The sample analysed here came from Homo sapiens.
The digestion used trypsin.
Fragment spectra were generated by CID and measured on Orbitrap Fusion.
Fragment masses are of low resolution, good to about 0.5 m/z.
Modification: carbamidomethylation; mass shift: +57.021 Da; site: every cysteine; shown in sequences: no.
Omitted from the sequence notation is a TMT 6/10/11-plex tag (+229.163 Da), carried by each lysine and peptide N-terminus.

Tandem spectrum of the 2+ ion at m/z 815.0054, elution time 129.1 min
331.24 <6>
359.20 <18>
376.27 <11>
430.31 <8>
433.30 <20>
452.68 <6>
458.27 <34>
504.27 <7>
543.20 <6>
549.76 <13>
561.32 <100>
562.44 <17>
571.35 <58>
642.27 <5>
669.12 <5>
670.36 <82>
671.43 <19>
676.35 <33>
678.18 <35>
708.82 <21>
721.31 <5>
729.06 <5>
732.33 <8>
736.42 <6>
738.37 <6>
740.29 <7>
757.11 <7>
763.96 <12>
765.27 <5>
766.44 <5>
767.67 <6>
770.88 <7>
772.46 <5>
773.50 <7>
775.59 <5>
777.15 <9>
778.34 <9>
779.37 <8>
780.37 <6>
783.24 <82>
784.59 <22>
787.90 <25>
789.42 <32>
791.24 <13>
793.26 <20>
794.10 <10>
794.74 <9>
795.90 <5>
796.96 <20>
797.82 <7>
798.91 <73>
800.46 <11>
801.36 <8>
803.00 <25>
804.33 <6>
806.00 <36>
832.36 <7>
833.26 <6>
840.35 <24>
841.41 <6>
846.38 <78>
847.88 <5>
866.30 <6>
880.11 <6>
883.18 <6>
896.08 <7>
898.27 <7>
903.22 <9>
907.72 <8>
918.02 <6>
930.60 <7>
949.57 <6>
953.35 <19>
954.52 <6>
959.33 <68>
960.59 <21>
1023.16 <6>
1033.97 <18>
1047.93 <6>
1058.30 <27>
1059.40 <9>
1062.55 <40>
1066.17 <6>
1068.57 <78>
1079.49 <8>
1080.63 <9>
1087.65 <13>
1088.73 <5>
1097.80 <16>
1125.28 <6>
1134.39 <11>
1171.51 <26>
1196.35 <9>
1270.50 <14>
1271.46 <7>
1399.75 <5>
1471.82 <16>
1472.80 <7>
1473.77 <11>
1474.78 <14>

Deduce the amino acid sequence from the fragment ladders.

The precursor is at m/z 815.0054, its charge is 2+, and its neutral mass is 1627.996 Da.

The y-ion series, read from the C-terminus, with a start of 19.018 (water plus a proton):
y1 376.27: +357.25 = K(+229.16)
y2 433.30: +57.03 = G
y3 504.27: +70.97 = A
y4 561.32: +57.05 = G
y5 676.35: +115.03 = D
y6 789.42: +113.07 = L/I
y7 846.38: +56.96 = G
y8 959.33: +112.95 = L/I
y10 1171.51: +212.18 = a gap that fits D + P, or L/I + V (order open)
y11 1270.50: +98.99 = V
MH+ minus the last y ion: 358.50 = E with the terminal +229.16

b ladder, read from the N-terminal end, beginning with a proton (1.007):
b1 359.20: +358.19 = E with the terminal +229.16
b2 458.27: +99.07 = V
b3 571.35: +113.08 = L/I
b4 670.36: +99.01 = V
b5 783.24: +112.88 = L/I
b6 840.35: +57.11 = G
b8 1068.57: +228.22 = a gap that fits D + L/I, or E + V, or M + P, or N + N (order open)

The match is the peptide EVLVLGLDGAGK. Its calculated mass is 1627.991 Da. The ladders do not distinguish L from I.

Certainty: confident, 99%
What each peak is: 561.32 is y4, 783.24 is b5, 670.36 is b4, 1068.57 is b8, 846.38 is y7, 959.33 is y8, 571.35 is b3, 806.00 is parent-H2O^2, 458.27 is b2, 676.35 is y5, 789.42 is y6, 1171.51 is y10, 840.35 is b6, 433.30 is y2, 671.43 is b4+i, 359.20 is b1, 562.44 is y4+i, 1270.50 is y11, 376.27 is y1, 430.31 is a2, 504.27 is y3, 1271.46 is y11+i, 331.24 is a1, 841.41 is b6+i, 772.46 is y6-NH3, 642.27 is a4